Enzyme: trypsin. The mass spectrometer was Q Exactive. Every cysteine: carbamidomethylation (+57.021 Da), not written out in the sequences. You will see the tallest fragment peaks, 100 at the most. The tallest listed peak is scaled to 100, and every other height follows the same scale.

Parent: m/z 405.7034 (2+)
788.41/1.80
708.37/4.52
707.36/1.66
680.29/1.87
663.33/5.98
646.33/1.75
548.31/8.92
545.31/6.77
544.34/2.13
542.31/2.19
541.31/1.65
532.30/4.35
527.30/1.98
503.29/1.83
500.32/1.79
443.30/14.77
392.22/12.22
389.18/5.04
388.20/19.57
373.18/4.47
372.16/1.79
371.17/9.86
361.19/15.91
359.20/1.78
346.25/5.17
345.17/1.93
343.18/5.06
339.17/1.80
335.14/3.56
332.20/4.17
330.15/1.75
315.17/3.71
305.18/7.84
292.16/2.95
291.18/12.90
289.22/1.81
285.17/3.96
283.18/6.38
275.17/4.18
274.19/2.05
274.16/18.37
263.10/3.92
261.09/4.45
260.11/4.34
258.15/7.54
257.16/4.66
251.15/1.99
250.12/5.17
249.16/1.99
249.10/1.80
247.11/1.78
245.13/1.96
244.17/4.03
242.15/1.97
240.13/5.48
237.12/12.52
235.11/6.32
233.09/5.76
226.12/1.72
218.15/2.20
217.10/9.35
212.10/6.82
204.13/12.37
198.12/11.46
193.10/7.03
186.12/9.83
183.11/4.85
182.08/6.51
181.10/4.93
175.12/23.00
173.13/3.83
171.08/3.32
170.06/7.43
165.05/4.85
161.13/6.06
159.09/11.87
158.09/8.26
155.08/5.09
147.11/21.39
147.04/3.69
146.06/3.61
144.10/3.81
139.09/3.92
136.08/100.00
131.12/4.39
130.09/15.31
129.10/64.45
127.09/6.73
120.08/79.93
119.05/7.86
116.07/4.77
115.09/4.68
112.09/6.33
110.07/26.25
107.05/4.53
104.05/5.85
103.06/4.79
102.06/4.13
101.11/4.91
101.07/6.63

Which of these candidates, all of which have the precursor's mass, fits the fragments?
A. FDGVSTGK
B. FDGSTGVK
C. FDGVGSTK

A, FDGVSTGK.

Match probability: 0.99
Marked peaks:
120.08,immonium F
129.10,y1-H2O
147.11,y1
130.09,y1-NH3
204.13,y2
392.22,y4
186.12,y2-H2O
548.31,y6
305.18,y3
235.11,a2
663.33,y7
101.11,immonium K
263.10,b2